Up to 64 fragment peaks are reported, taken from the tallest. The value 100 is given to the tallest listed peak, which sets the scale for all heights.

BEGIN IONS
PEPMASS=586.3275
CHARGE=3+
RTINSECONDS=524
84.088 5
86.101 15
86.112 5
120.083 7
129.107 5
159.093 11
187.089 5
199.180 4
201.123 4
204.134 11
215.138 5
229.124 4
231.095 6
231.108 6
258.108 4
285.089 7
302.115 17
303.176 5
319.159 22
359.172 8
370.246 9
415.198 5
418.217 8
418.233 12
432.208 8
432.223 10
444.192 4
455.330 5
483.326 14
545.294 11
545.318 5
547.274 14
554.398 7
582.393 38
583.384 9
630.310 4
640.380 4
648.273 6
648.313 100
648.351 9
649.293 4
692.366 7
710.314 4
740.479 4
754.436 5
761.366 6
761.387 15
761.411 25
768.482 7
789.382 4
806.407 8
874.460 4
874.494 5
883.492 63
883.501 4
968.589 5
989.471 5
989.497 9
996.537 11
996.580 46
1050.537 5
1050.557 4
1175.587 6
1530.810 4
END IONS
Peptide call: KAGILVWDLITEVN(deam)GK (0.99)
Elemental formula: C81H133N19O24
Monoisotopic mass: 1755.9771 Da
Precursor mass error: -9.3 ppm
Backbone bonds with an ion: 11 of 15
Order not fixed by the main ion series: K1-I4, G15-K16
Annotation:
  159.093 immonium W
  204.134 y2
  215.138 int. IT
  231.095 int. TE
  302.115 int. WD
  319.159 y3
  370.246 b4
  415.198 int. WDL
  418.233 y4
  455.330 a5
  483.326 b5
  547.274 y5
  554.398 a6
  582.393 b6
  630.310 y6-H2O
  648.313 y6
  740.479 a7
  761.411 y7
  768.482 b7
  874.494 y8
  883.501 b8
  968.589 a9
  989.497 y9
  996.580 b9
  1175.587 y10

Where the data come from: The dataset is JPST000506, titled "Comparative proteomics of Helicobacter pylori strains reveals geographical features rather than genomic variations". The sample: organism: Helicobacter pylori. Protein cleavage by trypsin.